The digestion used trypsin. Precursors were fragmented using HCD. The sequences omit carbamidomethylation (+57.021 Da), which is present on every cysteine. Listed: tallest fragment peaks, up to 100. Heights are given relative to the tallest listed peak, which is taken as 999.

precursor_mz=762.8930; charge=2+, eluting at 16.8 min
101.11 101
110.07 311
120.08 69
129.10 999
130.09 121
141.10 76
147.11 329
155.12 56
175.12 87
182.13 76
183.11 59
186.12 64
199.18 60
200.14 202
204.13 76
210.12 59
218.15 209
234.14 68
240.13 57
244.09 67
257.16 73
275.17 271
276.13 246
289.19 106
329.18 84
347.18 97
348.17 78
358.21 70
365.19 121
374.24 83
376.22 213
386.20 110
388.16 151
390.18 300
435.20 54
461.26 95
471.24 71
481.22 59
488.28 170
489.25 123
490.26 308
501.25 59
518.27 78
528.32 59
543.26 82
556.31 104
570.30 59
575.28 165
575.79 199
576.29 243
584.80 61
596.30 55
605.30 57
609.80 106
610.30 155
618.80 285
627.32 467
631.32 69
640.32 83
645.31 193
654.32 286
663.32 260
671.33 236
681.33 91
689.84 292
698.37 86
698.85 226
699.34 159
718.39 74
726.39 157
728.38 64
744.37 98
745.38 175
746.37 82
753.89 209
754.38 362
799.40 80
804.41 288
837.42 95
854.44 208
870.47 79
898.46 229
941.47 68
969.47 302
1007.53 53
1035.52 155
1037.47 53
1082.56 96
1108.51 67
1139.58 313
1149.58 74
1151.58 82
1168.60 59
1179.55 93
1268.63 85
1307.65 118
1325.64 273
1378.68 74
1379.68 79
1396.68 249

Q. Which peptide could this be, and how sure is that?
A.
1) KAGEGLDQVHNSAAK	99%

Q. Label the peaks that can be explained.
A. y(1) at 147.11 | y(2) at 218.15 | y(3) at 289.19 | y(4) at 376.22 | y(5) at 490.26 | y(6) at 627.32 | y(7) at 726.39 | y(8) at 854.44 | y(9) at 969.47 | y(10) at 1082.56 | y(11) at 1139.58 | y(11)^2 at 570.30 | y(12) at 1268.63 | y(13) at 1325.64 | y(13)^2 at 663.32 | y(14) at 1396.68 | y(14)^2 at 698.85 | b(2) at 200.14 | b(3) at 257.16 | b(4) at 386.20 | b(6) at 556.31 | b(7) at 671.33 | b(8) at 799.40 | b(9) at 898.46 | b(10) at 1035.52 | b(10)^2 at 518.27 | b(11) at 1149.58 | b(11)^2 at 575.28 | b(12)^2 at 618.80 | b(13) at 1307.65 | b(13)^2 at 654.32 | b(14) at 1378.68 | b(14)^2 at 689.84 | y(1)-H2O at 129.10 | y(1)-NH3 at 130.09 | y(4)-H2O at 358.21 | y(6)-NH3 at 610.30 | y(8)-NH3 at 837.42 | b(2)-H2O at 182.13 | b(2)-NH3 at 183.11 | b(3)-NH3 at 240.13 | b(12)-H2O^2 at 609.80 | b(13)-H2O^2 at 645.31 | b(14)-NH3^2 at 681.33 | a(1) at 101.11 | a(6) at 528.32 | a(9) at 870.47 | a(10) at 1007.53 | precursor-H2O^2 at 753.89 | precursor-NH3^2 at 754.38 | int. DQ at 244.09 | int. QVH at 365.19 | Imm-H at 110.07 | b(14)+i at 1379.68

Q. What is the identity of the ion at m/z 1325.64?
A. The identity of the m/z 1325.64 peak is y(13): the last 13 residues (GEGLDQVHNSAAK), charge 1+.

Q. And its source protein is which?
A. Carotenoid-cleaving dioxygenase, mitochondrial (BCO2, Q9BYV7), residues 391 to 405.

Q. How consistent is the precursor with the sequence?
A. Calc. m/z 762.8919, error +1.5 ppm.

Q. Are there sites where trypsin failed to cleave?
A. The chain stayed uncut after K1, which makes 1.